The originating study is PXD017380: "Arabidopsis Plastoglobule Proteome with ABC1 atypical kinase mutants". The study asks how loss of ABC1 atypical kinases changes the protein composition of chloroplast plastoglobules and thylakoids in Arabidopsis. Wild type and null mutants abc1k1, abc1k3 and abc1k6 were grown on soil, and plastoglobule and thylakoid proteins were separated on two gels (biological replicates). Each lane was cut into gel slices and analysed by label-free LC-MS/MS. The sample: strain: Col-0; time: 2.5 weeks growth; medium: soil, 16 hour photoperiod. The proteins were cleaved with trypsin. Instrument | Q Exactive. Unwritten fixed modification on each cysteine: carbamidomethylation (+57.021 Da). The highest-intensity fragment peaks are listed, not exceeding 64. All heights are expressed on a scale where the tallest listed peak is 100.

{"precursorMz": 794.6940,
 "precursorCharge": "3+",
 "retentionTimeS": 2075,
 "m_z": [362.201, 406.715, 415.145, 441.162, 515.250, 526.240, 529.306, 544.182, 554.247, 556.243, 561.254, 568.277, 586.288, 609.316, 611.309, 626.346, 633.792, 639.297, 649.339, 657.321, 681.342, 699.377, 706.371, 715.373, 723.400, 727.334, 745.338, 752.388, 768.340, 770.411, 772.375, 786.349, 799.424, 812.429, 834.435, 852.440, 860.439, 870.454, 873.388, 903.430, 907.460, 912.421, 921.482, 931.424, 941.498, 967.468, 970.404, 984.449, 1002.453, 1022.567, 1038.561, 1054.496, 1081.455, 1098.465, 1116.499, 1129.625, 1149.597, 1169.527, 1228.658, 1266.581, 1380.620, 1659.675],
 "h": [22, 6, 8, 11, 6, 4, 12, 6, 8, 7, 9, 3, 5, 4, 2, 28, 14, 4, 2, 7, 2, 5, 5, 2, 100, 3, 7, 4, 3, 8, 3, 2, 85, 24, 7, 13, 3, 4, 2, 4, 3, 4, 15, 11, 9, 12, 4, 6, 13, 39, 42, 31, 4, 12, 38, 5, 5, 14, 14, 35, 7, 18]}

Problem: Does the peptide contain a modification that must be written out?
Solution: No, none.

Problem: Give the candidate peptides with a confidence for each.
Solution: SKESEPSWANPDSDEPPPWAR
P(correct): 99%
Other candidates: none

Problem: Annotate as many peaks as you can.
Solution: 362.201 y6^2, 415.145 internal PDSD, 561.254 b5, 609.316 y5-NH3, 626.346 y5, 633.792 y11^2, 706.371 y6-NH3, 723.400 y6, 727.334 b7-H2O, 745.338 b7, 834.435 y7-H2O, 852.440 y7, 903.430 a8, 931.424 b8, 967.468 y8, 984.449 b9-H2O, 1002.453 b9, 1054.496 y9, 1116.499 b10, 1169.527 y10, 1266.581 y11, 1380.620 y12, 1659.675 b15

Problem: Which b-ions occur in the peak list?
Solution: b5, b7, b8, b9, b10 and b15.